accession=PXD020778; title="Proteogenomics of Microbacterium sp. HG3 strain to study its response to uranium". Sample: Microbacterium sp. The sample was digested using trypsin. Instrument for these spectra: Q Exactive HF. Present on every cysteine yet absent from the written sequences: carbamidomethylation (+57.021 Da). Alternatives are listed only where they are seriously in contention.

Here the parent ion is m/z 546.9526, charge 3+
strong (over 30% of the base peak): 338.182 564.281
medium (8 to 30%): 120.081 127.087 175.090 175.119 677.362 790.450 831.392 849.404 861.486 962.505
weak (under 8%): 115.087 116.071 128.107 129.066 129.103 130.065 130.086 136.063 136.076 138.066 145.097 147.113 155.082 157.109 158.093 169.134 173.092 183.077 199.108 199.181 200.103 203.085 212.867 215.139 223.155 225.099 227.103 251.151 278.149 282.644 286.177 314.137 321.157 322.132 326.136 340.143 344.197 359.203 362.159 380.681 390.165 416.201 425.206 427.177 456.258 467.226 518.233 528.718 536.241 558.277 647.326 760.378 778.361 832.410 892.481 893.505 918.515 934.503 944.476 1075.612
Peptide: AMHSHITALLPEYR (99%)
Mods: none | Chemical formula: C73H115N21O20S | Bond coverage: 11 of 13 | Precursor neutral mass: 1637.836 Da
Ion assignments:
  564.28 y(4)
  338.18 y(2)
  175.12 y(1)
  849.40 b(8)
  677.36 y(5)
  861.49 y(7)
  831.39 b(8)-H2O
  790.45 y(6)
  175.09 a(2)
  227.10 internal-PE
  467.23 y(3)
  136.08 immonium Y
  225.10 internal-HS
  158.09 y(1)-NH3
  251.15 internal-HI
  427.18 b(4)
  286.18 internal-ITA
  321.16 y(2)-NH3
  223.16 internal-HI-CO
  173.09 internal-TA
  199.11 internal-PE-CO
  203.09 b(2)
  340.14 b(3)
  778.36 b(7)
  425.21 b(8)++
  145.10 internal-TA-CO
  215.14 internal-IT
  282.64 y(4)++
  416.20 b(8)-H2O++
  322.13 b(3)-H2O
  157.11 y(1)-H2O
  944.48 b(9)-H2O
  1075.61 y(9)
  390.17 internal-PEY
  380.68 b(7)-H2O++
  155.08 internal-TA-H2O
  362.16 internal-HSH